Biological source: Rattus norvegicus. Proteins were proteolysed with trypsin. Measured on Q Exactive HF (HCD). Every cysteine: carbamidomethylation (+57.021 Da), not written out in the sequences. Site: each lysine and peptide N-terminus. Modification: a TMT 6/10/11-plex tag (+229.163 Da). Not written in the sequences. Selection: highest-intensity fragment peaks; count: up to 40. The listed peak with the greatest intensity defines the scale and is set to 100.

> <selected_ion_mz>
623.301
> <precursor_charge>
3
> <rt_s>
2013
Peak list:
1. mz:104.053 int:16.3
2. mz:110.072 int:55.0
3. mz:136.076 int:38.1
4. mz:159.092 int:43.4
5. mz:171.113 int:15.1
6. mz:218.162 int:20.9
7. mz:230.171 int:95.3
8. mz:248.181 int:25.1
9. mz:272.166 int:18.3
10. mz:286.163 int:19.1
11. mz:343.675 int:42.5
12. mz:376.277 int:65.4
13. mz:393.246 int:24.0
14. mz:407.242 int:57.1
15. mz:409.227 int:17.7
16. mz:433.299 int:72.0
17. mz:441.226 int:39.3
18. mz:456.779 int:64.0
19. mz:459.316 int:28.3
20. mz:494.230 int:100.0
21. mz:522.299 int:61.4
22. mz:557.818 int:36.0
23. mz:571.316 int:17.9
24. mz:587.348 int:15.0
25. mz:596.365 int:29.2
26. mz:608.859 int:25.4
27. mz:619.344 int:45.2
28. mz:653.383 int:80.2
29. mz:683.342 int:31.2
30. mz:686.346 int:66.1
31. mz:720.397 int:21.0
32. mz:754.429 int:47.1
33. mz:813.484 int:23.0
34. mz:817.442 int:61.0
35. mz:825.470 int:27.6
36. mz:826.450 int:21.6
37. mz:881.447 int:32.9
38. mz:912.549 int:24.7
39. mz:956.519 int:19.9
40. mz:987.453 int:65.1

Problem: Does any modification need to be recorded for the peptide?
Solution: The answer is yes: oxidation on M10.

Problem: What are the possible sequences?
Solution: FGHDWDPTCM(+15.99)K (confidence 99%)

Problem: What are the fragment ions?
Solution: y1 (376.277), y3 (683.342), y5 (881.447), y5(2+) (441.226), b3 (571.316), b3(2+) (286.163), b4 (686.346), b4(2+) (343.675), b6 (987.453), b6(2+) (494.230), y2-CH4SO (459.316), y3-CH4SO (619.344), y5-CH4SO (817.442), y5-CH4SO(2+) (409.227), immonium M (104.053), immonium H (110.072), immonium W (159.092), cleaved tag (230.171)